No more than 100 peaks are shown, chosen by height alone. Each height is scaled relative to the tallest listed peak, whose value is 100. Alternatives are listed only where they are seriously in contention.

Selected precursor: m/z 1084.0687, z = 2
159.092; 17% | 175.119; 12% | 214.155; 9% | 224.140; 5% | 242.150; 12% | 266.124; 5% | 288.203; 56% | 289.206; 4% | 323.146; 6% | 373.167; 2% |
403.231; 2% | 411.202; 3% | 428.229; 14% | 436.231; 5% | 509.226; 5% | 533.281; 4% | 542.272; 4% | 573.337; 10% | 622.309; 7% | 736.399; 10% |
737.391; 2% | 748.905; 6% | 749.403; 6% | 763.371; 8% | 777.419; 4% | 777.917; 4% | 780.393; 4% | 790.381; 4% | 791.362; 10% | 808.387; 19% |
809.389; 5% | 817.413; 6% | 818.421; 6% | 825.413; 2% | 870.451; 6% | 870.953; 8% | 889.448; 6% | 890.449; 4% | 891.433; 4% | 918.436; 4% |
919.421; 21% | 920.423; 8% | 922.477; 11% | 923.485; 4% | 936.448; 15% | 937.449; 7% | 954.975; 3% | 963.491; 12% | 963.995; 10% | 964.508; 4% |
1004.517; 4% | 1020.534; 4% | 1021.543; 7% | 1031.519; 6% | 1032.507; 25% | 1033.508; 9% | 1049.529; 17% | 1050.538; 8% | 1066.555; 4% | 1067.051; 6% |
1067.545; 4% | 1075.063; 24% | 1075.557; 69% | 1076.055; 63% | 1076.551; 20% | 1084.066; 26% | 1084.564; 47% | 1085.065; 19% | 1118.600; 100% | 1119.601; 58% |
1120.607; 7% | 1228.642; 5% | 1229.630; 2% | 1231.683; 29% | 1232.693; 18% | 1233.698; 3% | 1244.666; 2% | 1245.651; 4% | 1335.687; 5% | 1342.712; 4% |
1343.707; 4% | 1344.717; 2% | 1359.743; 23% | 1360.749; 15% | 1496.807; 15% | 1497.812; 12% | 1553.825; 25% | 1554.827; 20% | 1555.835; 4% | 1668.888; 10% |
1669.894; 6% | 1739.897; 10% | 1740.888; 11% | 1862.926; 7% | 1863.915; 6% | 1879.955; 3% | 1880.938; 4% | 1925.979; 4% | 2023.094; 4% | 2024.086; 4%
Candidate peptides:
1. QLWWGHQIPVWYGLDLR	99%
Mods: none
Molecular formula: C106H147N27O23
Mass error: +3.0 ppm
Share of listed intensity explained: 89%
Bond coverage: 14 of 16
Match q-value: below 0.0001
Protein: Valine--tRNA ligase (valS, A1B4H8)
Observed mass: 2166.123 Da
Fragment matches: 1118.600 is y9, 1075.557 is precursor-NH3²⁺, 1076.055 is precursor-NH3²⁺ iso1, 1119.601 is y9 iso1, 288.203 is y2, 1084.564 is precursor²⁺ iso1, 1231.683 is y10, 1084.066 is precursor²⁺, 1032.507 is b8-NH3, 1553.825 is y13, 1075.063 is precursor-H2O²⁺, 1359.743 is y11, 919.421 is b7-NH3, 1554.827 is y13 iso1, 1076.551 is precursor-NH3²⁺ iso2, 1085.065 is precursor²⁺ iso2, 808.387 is b6, 1232.693 is y10 iso1, 159.092 is immonium W, 1049.529 is b8, 936.448 is b7, 1496.807 is y12, 1360.749 is y11 iso1, 428.229 is b3, 242.150 is b2, 1497.812 is y12 iso1, 963.491 is y15²⁺, 175.119 is y1, 1740.888 is y14 iso1, 922.477 is y7, 736.399 is y6, 791.362 is b6-NH3, 963.995 is y15²⁺ iso1, 1739.897 is y14, 573.337 is y5, 214.155 is a2, 1033.508 is b8-NH3 iso1, 920.423 is b7-NH3 iso1, 1050.538 is b8 iso1, 870.953 is y14²⁺ iso1, 937.449 is b7 iso1, 1120.607 is y9 iso2, 1021.543 is y8, 870.451 is y14²⁺, 817.413 is b13-H2O²⁺, 749.403 is y12²⁺ iso1, 1031.519 is b8-H2O, 323.146 is int GHQ, 748.905 is y12²⁺, 809.389 is b6 iso1, 509.226 is int WGHQ, 436.231 is int GHQI, 224.140 is b2-H2O, 266.124 is int HQ, 918.436 is b7-H2O, 289.206 is y2 iso1, 1245.651 is b10, 790.381 is b6-H2O, 1555.835 is y13 iso2, 777.419 is y13²⁺, 1342.712 is y11-NH3, 1343.707 is y11-NH3 iso1, 923.485 is y7 iso1, 780.393 is a6, 777.917 is y13²⁺ iso1, 1925.979 is y15, 1004.517 is y8-NH3, 1233.698 is y10 iso2, 411.202 is b3-NH3, 954.975 is y15-NH3²⁺, 403.231 is y3, 373.167 is int WW, 1344.717 is y11-NH3 iso2

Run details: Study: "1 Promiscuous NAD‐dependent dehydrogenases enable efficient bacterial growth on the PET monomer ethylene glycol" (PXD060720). Derived from Paracoccus denitrificans SD1. The sample: material: cells. Enzymatic digestion was performed using trypsin. How were the spectra acquired? On Orbitrap Exploris 480, using HCD.